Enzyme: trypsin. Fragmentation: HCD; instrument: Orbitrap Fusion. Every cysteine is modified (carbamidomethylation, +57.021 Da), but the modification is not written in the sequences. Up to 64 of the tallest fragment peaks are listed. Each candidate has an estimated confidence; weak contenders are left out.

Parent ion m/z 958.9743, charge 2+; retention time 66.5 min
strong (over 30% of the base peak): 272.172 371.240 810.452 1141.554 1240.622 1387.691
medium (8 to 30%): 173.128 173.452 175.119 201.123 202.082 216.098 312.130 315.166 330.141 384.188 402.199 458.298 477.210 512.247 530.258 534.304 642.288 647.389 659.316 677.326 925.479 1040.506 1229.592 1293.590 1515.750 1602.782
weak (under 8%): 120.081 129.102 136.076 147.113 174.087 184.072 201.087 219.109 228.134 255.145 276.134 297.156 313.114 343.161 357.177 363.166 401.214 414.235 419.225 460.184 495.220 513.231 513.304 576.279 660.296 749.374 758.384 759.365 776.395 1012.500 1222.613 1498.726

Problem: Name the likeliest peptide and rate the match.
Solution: SLNSQFVTDDYLYVPR, probability 99%

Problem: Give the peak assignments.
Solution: 120.081 -> imm F, 136.076 -> imm Y, 173.128 -> a2, 174.087 -> int NS-CO, 175.119 -> y1, 184.072 -> int NS-H2O, 201.123 -> b2, 202.082 -> int NS, 216.098 -> int SQ, 228.134 -> int LN, 255.145 -> y2-NH3, 272.172 -> y2, 276.134 -> int QF, 297.156 -> b3-H2O, 312.130 -> int NSQ-H2O, 315.166 -> b3, 330.141 -> int NSQ, 363.166 -> int SQF, 371.240 -> y3, 384.188 -> b4-H2O, 402.199 -> b4, 477.210 -> int NSQF, 512.247 -> b5-H2O, 513.231 -> b5-NH3, 530.258 -> b5, 534.304 -> y4, 647.389 -> y5, 659.316 -> b6-H2O, 660.296 -> b6-NH3, 677.326 -> b6, 749.374 -> y12-H2O²⁺, 758.384 -> y12²⁺, 759.365 -> b7-NH3, 776.395 -> b7, 810.452 -> y6, 925.479 -> y7, 1040.506 -> y8, 1141.554 -> y9, 1222.613 -> y10-H2O, 1240.622 -> y10, 1387.691 -> y11, 1498.726 -> y12-NH3, 1515.750 -> y12, 1602.782 -> y13